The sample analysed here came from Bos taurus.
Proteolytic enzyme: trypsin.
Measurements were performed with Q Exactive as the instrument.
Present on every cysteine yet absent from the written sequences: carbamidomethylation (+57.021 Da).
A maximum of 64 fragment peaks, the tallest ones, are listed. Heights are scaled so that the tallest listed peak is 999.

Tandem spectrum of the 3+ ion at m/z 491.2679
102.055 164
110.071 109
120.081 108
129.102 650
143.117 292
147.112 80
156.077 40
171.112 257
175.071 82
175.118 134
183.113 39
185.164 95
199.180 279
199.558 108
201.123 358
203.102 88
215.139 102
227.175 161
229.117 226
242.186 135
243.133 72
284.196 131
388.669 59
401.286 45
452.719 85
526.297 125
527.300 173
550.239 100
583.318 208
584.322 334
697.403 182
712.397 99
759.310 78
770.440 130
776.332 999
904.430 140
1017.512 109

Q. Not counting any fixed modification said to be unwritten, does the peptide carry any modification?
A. No reportable modification.

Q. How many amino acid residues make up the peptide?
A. Number of residues: 12.

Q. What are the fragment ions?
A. 175.12 y1 +R | 550.24 y4 +SQC | 776.33 y6 +PE | 388.67 y6++ | 904.43 y7 +K | 452.72 y7++ | 1017.51 y8 +L | 229.12 b2 +VE | 759.31 y6-NH3 | 201.12 a2 | 102.06 imm(E)

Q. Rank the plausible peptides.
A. VELLLKPESQCR (prob. 0.99)

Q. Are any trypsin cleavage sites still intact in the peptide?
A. None were missed.

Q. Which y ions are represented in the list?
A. y1, y4, y6, y7 and y8.

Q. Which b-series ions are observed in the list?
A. b2.